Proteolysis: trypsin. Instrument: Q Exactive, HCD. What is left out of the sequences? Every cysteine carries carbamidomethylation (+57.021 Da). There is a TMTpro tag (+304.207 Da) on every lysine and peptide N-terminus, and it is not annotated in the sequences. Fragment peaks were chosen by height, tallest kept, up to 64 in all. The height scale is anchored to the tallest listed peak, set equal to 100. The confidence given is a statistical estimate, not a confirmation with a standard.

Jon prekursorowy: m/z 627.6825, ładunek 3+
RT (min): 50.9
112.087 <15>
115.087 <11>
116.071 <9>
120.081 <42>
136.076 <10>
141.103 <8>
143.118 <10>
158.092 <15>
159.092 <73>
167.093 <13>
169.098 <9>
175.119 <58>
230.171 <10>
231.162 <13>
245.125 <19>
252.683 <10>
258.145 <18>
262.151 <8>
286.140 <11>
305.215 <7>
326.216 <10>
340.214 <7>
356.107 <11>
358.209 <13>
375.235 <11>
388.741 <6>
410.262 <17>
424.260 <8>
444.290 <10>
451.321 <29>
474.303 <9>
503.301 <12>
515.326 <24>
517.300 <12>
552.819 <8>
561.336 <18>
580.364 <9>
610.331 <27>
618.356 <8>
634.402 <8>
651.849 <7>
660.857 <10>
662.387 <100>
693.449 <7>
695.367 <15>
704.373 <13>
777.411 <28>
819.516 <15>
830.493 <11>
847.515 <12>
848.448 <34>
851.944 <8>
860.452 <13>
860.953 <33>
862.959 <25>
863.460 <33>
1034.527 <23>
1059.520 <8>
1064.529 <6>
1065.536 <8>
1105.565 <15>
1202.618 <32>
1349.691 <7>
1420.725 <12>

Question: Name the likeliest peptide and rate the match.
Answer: RAFPAWADTSVLSR
Conf.: 0.99
Lower-ranked matches: nothing close

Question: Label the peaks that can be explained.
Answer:
112.087 immonium R-NH3
120.081 immonium F
141.103 PA-CO internal
158.092 y1-NH3
159.092 immonium W
169.098 PA internal
175.119 y1
231.162 b1++
245.125 y2-NH3
262.151 y2
305.215 whole tag
340.214 b3++
358.209 y3-NH3
375.235 y3
388.741 b4++
424.260 b5++
474.303 y4
515.326 b2-NH3
517.300 b6++
552.819 b7++
561.336 y5
610.331 b8++
651.849 b9-H2O++
660.857 b9++
662.387 y6
695.367 b10-H2O++
704.373 b10++
777.411 y7
819.516 a5
830.493 b5-NH3
847.515 b5
848.448 y8
1034.527 y9
1105.565 y10
1202.618 y11
1349.691 y12
1420.725 y13

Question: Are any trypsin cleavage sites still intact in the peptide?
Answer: 1: after R1.

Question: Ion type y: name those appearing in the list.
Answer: y1, y2, y3, y4, y5, y6, y7, y8, y9, y10, y11, y12 and y13.

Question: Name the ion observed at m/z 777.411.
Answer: What appears at m/z 777.411 is y7, namely the last 7 residues (DTSVLSR), charge 1+.

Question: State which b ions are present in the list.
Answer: b1, b3, b4, b5, b6, b7, b8, b9 and b10.